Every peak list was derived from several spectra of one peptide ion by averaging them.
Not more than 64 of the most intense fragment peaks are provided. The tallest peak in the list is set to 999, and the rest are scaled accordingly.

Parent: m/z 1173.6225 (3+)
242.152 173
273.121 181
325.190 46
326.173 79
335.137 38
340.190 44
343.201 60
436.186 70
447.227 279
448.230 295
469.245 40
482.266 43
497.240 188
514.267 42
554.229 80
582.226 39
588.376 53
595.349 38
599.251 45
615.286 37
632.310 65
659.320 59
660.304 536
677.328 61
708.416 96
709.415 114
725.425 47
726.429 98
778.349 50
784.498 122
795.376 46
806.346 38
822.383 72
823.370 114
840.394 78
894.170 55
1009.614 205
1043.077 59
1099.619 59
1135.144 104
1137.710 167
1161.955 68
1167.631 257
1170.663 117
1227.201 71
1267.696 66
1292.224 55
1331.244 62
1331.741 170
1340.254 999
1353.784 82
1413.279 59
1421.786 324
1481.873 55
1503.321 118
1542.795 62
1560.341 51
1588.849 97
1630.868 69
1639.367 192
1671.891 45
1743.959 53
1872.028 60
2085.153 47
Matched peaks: b2 at 242.15, int. TGN at 273.12, b3-H2O at 325.19, b3-NH3 at 326.17, int. GNY at 335.14, int. PEL at 340.19, b3 at 343.20, int. TGNY at 436.19, int. DKPQ at 469.25, int. PELAA at 482.27, b5-NH3 at 497.24, b5 at 514.27, y5 at 588.38, int. PELAAL at 595.35, b6-H2O at 659.32, b6-NH3 at 660.30, b6 at 677.33, y7 at 784.50, b7-H2O at 822.38, b7-NH3 at 823.37, b7 at 840.39, y9 at 1009.61, y18++ at 1043.08, y19++ at 1099.62, y20++ at 1135.14, y10 at 1137.71, parent-H2O+++ at 1167.63, y21++ at 1170.66, y22++ at 1227.20, y24-H2O++ at 1331.24, y24-NH3++ at 1331.74, y24++ at 1340.25, y12 at 1353.78, y25-NH3++ at 1413.28, y25++ at 1421.79, y13 at 1481.87, y26++ at 1503.32, y27++ at 1560.34, y28++ at 1588.85, y29++ at 1639.37, y16 at 1872.03, y18 at 2085.15
Proposed peptide: QITGNYYPELAALNVENFKTDKPQPVNTLLK
Estimated probability: 99%
Share of listed intensity explained: 75%
Bonds covered: 18 of 30
Order not fixed by the main ion series: Q1-I2, P8-E9, N14-V15, E16-F18, T20-D21, P23-Q24, P25-V26, N27-K31

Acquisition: Sample source (organism): Escherichia coli. Peptide fragmentation: HCD.